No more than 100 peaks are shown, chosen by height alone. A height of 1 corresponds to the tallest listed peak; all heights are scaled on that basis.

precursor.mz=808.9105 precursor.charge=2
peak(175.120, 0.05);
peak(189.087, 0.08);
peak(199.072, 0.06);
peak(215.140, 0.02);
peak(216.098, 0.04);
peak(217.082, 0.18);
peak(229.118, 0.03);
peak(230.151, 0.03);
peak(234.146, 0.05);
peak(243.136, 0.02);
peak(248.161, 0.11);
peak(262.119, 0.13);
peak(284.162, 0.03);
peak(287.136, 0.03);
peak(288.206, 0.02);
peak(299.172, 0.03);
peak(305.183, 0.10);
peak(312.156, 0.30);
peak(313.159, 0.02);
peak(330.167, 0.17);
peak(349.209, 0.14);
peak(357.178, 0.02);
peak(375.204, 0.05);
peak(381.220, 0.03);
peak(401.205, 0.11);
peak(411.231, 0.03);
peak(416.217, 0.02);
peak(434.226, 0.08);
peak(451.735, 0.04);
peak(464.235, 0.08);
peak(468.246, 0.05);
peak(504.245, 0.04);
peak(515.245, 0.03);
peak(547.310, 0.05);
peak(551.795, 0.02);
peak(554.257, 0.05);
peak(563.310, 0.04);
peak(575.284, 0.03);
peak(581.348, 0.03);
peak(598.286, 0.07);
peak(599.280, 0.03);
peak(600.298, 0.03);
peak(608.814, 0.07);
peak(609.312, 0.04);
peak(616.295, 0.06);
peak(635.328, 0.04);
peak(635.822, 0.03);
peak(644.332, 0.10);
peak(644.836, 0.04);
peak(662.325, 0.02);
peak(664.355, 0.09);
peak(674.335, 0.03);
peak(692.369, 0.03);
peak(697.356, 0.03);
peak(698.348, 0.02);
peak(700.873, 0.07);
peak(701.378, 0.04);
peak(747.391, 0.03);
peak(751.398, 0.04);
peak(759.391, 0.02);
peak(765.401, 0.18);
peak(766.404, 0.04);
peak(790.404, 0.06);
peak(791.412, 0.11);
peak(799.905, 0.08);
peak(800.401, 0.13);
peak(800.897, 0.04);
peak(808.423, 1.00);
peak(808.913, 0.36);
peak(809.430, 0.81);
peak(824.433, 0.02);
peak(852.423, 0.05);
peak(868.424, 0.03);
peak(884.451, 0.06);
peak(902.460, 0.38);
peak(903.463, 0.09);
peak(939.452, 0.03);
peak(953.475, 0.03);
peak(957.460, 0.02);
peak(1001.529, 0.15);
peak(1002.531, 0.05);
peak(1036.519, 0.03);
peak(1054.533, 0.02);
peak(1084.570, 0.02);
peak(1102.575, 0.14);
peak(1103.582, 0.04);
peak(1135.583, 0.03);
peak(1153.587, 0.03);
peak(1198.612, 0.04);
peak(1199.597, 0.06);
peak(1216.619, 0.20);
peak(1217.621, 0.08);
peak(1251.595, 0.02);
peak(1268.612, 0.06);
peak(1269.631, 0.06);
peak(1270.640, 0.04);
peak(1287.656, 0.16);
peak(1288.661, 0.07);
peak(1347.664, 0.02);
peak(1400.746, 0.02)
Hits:
1. DTLANTVHTTVDTTK (prob. 99%)
Modifications: none; Theoretical neutral mass: 1615.8053 Da; Precursor mass error: +0.7 ppm; Matched intensity: 59%; Bonds covered: 13 of 14; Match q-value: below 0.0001
Assigned peaks: 902.460 y8, 808.913 parent++, 312.156 b3-H2O, 1216.619 y11, 765.401 y7, 217.082 b2, 330.167 b3, 1287.656 y12, 1001.529 y9, 349.209 y3, 1102.575 y10, 800.401 parent-NH3++, 248.161 y2, 401.205 b4, 644.332 y12++, 903.463 y8 isotope, 664.355 y6, 799.905 parent-H2O++, 464.235 y4, 1217.621 y11 isotope, 189.087 a2, 598.286 b6-H2O, 608.814 y11++, 700.873 y13++, 1288.661 y12 isotope, 884.451 y8-H2O, 199.072 b2-H2O, 1268.612 b12, 616.295 b6, 1199.597 y11-NH3, 852.423 b8, 1002.531 y9 isotope, 216.098 internal-NT, 701.378 y13++ isotope, 800.897 parent-NH3++ isotope, 644.836 y12++ isotope, 1103.582 y10 isotope, 451.735 y8++, 766.404 y7 isotope, 1198.612 y11-H2O, 609.312 y11++ isotope, 751.398 y14++, 635.328 y12-H2O++, 563.310 y5, 697.356 b7-H2O, 953.475 b9, 1153.587 b11, 600.298 y11-NH3++, 1135.583 b11-H2O, 515.245 b5, 299.172 internal-LAN, 287.136 internal-ANT, 747.391 y7-H2O, 230.151 y2-H2O, 1084.570 y10-H2O, 1251.595 b12-NH3, 551.795 y10++, 215.140 internal-TL, 1400.746 y13, 824.433 a8, 313.159 b3-H2O isotope

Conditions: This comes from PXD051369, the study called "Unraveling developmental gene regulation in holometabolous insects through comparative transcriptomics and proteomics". Taxon: Bombyx mori. Proteolytic enzyme: trypsin. Spectra were recorded on Orbitrap Exploris 480 using HCD fragmentation.